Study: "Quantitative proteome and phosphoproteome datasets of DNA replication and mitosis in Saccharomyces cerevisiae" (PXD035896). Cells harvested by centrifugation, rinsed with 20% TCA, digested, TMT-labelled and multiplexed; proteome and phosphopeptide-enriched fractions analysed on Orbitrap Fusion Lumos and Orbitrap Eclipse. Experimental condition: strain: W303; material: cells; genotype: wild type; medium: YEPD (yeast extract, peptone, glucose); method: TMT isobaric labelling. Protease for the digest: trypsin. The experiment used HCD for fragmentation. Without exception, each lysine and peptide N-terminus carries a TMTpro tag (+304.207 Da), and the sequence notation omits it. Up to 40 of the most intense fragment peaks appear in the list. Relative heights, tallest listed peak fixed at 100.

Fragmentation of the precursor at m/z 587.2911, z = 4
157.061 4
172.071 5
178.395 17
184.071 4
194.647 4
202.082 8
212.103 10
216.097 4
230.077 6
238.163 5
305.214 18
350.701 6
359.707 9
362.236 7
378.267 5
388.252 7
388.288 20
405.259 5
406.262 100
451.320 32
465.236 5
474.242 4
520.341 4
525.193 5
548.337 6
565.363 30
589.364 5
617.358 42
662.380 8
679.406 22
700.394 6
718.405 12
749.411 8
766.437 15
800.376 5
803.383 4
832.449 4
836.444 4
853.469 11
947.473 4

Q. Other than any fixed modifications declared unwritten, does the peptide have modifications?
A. Negative.

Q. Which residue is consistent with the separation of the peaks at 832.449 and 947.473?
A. A residue mass of 115.027, that of aspartate (D), matches the observed gap of 115.024.

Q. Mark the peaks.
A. internal NG 172.071; internal SN-H2O 184.071; internal SN 202.082; internal PN 212.103; internal NT 216.097; internal ND 230.077; intact tag 305.214; a1 378.267; b1 406.262; y1 451.320; y2-NH3 548.337; y2 565.363; a3 589.364; b3 617.358; y3-NH3 662.380; y3 679.406; b4-H2O 700.394; b4 718.405; y4-NH3 749.411; y4 766.437; b5 832.449; y5-NH3 836.444; y5 853.469; b6 947.473

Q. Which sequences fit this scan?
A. TPNTNDSSSNGNSSNNK, probability 0.99

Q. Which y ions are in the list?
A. y1, y2, y3, y4 and y5.

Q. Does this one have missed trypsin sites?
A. No missed sites.

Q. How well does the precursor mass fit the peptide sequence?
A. Since the calculated m/z is 587.2908, the error works out to +0.5 ppm.